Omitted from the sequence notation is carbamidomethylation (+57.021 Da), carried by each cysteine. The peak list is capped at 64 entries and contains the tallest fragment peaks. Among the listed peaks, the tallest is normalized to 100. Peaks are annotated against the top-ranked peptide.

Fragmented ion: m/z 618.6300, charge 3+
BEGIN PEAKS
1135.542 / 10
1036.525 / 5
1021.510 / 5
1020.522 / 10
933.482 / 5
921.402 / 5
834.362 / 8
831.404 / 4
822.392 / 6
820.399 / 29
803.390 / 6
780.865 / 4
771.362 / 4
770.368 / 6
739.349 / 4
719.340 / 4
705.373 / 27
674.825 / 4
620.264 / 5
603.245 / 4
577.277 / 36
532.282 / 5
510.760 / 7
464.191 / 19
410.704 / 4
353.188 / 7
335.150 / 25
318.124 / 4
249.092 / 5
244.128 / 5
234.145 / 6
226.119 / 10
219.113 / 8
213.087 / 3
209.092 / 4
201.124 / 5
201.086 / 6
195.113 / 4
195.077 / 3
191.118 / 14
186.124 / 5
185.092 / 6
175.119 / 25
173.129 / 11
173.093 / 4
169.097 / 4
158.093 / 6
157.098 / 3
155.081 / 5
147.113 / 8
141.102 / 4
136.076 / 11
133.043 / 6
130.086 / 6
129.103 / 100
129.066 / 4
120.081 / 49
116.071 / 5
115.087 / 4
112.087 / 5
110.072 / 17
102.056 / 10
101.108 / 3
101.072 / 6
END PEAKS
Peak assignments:
175.12 → y1
335.15 → y2
464.19 → y3
577.28 → y4
705.37 → y5
353.19 → y5^2
820.40 → y6
410.70 → y6^2
933.48 → y7
1020.52 → y8
510.76 → y8^2
1135.54 → y9
674.83 → y11^2
739.35 → y12^2
620.26 → b5
719.34 → b6
834.36 → b7
921.40 → b8
158.09 → y1-17
318.12 → y2-17
603.25 → b5-17
770.37 → b7-64
101.11 → a1
102.06 → imm(E)
112.09 → imm(R-17)
133.04 → imm(C(cam))
Peptide call: KTM[+15.9949]ENVDSLDKLECR
Est. probability: 0.99
Not ruled out: none
Modifications: oxidation on M3
Elemental formula: C74H128N22O29S2
Calculated monoisotopic mass: 1852.8659 Da
Precursor mass error: +1.2 ppm
Taxon: Homo sapiens
Neutral mass: 1852.868 Da
Residues the ladder does not order: K1-M3

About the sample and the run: Organism(s): Homo sapiens. Experimental condition: material: peripheral blood mononuclear cells; treatment: inflammatory stimulation; extract: nuclear proteins; method: Q Exactive LC-MS/MS. Proteolytic enzyme: trypsin. The method of fragmentation was HCD.